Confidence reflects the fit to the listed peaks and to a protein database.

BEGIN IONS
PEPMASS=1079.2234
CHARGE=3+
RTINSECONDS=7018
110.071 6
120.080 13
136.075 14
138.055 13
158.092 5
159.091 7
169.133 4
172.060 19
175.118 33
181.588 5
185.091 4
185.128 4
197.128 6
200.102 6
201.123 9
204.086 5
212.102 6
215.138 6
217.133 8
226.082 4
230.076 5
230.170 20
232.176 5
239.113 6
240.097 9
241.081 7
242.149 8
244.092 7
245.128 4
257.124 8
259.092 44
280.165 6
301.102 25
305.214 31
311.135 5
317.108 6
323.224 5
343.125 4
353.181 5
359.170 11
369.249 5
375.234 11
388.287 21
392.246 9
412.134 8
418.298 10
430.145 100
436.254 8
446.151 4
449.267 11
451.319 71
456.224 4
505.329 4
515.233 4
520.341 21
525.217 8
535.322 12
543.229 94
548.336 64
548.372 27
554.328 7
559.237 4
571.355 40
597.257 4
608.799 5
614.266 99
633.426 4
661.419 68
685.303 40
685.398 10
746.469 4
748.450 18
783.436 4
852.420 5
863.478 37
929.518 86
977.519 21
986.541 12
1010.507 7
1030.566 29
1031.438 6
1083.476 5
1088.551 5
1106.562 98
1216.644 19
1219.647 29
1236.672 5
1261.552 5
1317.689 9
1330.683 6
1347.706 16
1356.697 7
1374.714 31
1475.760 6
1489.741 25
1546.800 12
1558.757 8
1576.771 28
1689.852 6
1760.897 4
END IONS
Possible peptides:
- (+304.21)-SGVISDNELQQALSN(+0.98)GTWTPFNPVTVR (almost certain, 99%)
Modified residues: a TMTpro tag on the N-terminus and deamidation on N15
Chemical formula: C136[13C]7H224N36[15N]2O47
Calculated mass: 3234.6482 Da
Explained intensity: 54%
Bond coverage: 23 of 26
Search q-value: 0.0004
Taxon: Mus musculus
Neutral mass: 3234.648 Da
What each peak is:
* 120.080 = F immonium
* 158.092 = y1-NH3+
* 159.091 = W immonium
* 169.133 = internal PV-CO
* 175.118 = y1+
* 185.128 = internal AL
* 197.128 = internal PV
* 200.102 = internal QA
* 201.123 = internal IS
* 212.102 = internal NP
* 217.133 = internal PF-CO
* 226.082 = internal NE-H2O
* 230.076 = internal DN
* 242.149 = internal LQ
* 244.092 = internal NE
* 245.128 = internal PF
* 257.124 = internal QQ
* 305.214 = tag ion
* 317.108 = internal SDN
* 359.170 = internal PFN
* 375.234 = y3+
* 392.246 = b1+
* 446.151 = internal SDNE
* 449.267 = b2+
* 456.224 = internal PFNP
* 520.341 = a3+
* 548.336 = b3+
* 554.328 = y5-NH3+
* 571.355 = y5+
* 633.426 = a4+
* 661.419 = b4+
* 685.398 = y6+
* 748.450 = b5+
* 863.478 = b6+
* 929.518 = y8+
* 977.519 = b7+
* 1030.566 = y9+
* 1088.551 = b8-H2O+
* 1106.562 = b8+
* 1216.644 = y10+
* 1219.647 = b9+
* 1317.689 = y11+
* 1330.683 = b10-NH3+
* 1347.706 = b10+
* 1356.697 = y12-H2O+
* 1374.714 = y12+
* 1475.760 = b11+
* 1489.741 = y13+
* 1546.800 = b12+
* 1558.757 = y14-H2O+
* 1576.771 = y14+
* 1689.852 = y15+
* 1760.897 = y16+

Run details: The sample was taken from Mus musculus. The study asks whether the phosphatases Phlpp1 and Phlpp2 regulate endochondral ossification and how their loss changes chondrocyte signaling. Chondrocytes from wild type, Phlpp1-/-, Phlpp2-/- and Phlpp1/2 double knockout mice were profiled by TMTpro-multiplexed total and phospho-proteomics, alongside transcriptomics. Sample details: material: chondrocytes; extract: total protein (unenriched); fraction: 04. Protein cleavage by trypsin. Note that the instrument was Orbitrap Fusion Lumos.